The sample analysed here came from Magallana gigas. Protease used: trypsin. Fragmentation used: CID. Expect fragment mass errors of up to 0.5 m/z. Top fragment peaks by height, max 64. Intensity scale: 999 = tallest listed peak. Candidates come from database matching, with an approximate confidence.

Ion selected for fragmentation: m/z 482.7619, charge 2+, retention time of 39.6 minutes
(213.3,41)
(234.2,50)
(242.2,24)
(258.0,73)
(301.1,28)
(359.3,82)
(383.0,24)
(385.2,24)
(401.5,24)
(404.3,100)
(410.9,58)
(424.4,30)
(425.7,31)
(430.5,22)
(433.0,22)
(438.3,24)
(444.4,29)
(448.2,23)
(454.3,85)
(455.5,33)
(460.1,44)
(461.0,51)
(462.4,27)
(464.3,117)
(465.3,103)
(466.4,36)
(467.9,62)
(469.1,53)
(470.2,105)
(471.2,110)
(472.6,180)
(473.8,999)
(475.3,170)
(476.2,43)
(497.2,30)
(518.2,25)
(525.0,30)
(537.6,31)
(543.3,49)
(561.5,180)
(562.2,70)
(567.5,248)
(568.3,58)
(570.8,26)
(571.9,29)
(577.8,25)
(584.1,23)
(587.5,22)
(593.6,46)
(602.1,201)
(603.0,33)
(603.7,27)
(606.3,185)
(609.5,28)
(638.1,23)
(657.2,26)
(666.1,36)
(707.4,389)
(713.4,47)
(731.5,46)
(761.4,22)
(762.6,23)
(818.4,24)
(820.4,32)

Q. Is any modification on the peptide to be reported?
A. The answer is no.

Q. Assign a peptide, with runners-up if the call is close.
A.
1. SGLTMAGLSK [99%]

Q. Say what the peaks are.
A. 234.2 -> y2, 404.3 -> y4, 475.3 -> y5, 606.3 -> y6, 707.4 -> y7, 820.4 -> y8, 258.0 -> b3, 359.3 -> b4, 561.5 -> b6, 731.5 -> b8, 818.4 -> b9, 543.3 -> b6-H2O, 713.4 -> b8-H2O, 473.8 -> p-H2O++, 476.2 -> y5 M+1

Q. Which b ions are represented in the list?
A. b3, b4, b6, b8 and b9.

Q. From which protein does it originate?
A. Talin-1 (A0A8W8NQ89), residues 1270 to 1279; number of other genes with the same peptide: 12.

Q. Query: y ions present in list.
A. y2, y4, y5, y6, y7 and y8.

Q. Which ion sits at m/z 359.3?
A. m/z 359.3 corresponds to b4, i.e. the first 4 residues (SGLT), charge 1+.